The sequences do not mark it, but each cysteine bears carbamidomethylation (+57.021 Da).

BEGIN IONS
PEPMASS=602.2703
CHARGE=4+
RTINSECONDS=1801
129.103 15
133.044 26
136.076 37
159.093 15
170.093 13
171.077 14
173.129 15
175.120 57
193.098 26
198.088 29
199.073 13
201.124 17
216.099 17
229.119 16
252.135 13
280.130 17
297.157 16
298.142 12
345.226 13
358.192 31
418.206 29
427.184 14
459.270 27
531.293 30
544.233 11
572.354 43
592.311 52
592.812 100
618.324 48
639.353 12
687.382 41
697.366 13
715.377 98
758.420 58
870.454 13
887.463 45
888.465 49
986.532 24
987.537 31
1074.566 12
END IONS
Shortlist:
1. EDHKGLM[Oxidation]MELSEDCPSIQDR	weak
2. EDHKGLMM[Oxidation]ELSEDCPSIQDR	weak
Same sequence; the site is what is uncertain.
Precursor neutral mass: 2405.052 Da
Peak labels under the best match: {"175.120": "y1", "418.206": "y3", "531.293": "y4", "618.324": "y5", "715.377": "y6", "358.192": "y6++", "544.233": "b9++", "697.366": "y6-H2O", "133.044": "C(cam) immonium"}

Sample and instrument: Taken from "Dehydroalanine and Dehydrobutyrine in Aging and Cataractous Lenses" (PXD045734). The sample was taken from Homo sapiens. The digestion used trypsin. For these measurements the instrument was Q Exactive and fragmentation was done by HCD.